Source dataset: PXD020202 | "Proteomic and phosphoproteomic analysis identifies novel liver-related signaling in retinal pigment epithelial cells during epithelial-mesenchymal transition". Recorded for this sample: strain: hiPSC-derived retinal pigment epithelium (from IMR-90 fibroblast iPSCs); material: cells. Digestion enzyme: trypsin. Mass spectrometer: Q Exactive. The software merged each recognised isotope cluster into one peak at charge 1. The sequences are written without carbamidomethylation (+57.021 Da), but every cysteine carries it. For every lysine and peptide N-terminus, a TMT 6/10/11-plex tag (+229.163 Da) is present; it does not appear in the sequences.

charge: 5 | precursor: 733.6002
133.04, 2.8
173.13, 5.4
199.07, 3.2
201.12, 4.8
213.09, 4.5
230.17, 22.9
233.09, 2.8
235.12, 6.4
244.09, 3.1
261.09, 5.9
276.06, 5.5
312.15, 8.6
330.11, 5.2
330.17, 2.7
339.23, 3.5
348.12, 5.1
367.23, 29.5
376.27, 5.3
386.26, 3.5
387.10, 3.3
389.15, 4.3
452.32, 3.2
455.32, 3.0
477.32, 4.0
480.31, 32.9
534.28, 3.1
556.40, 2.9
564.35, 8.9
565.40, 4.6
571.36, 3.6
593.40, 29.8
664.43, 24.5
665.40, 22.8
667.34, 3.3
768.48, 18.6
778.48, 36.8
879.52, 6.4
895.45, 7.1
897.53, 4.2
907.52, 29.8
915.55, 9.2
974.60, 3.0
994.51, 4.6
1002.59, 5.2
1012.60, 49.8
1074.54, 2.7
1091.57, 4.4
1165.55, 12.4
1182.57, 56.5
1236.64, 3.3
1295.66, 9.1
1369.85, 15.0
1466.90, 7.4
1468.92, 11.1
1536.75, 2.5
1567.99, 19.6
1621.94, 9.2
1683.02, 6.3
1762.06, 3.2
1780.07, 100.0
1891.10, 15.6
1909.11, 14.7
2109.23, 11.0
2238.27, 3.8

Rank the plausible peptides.
HILANECDLMESIEPDVVKPHLTSTK
Certainty: confident

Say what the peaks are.
* 376.27 = y1
* 477.32 = y2
* 564.35 = y3
* 665.40 = y4
* 915.55 = y6
* 1012.60 = y7
* 1369.85 = y8
* 1468.92 = y9
* 1567.99 = y10
* 1683.02 = y11
* 1780.07 = y12
* 1909.11 = y13
* 2109.23 = y15
* 2238.27 = y16
* 367.23 = b1
* 480.31 = b2
* 593.40 = b3
* 664.43 = b4
* 778.48 = b5
* 907.52 = b6
* 534.28 = b7 2+
* 1182.57 = b8
* 1295.66 = b9
* 897.53 = y6-H2O
* 1762.06 = y12-H2O
* 1891.10 = y13-H2O
* 1002.59 = y14-H2O 2+
* 1165.55 = b8-NH3
* 339.23 = a1
* 452.32 = a2
* 565.40 = a3
* 879.52 = a6
* 173.13 = internal SI-CO
* 201.12 = internal SI
* 213.09 = internal PD
* 233.09 = internal ME-CO
* 235.12 = internal PH
* 244.09 = internal NE
* 261.09 = internal ME
* 276.06 = internal CD
* 312.15 = internal PDV
* 330.11 = internal MES-H2O
* 330.17 = internal ESI
* 348.12 = internal MES
* 389.15 = internal CDL
* 455.32 = internal KP
* 556.40 = internal VVK
* 768.48 = internal PDVVK
* 133.04 = C(cam) immonium
* 230.17 = whole tag

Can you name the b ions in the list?
b1, b2, b3, b4, b5, b6, b7, b8 and b9.

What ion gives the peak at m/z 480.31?
That's b2 at m/z 480.31, in other words the first 2 residues (HI), charge 1+.

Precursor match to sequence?
Referenced to the computed m/z of 733.5997, the error is +0.7 ppm.

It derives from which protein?
Ras-related protein Rab-38 (RAB38, P57729), residues 176 to 201.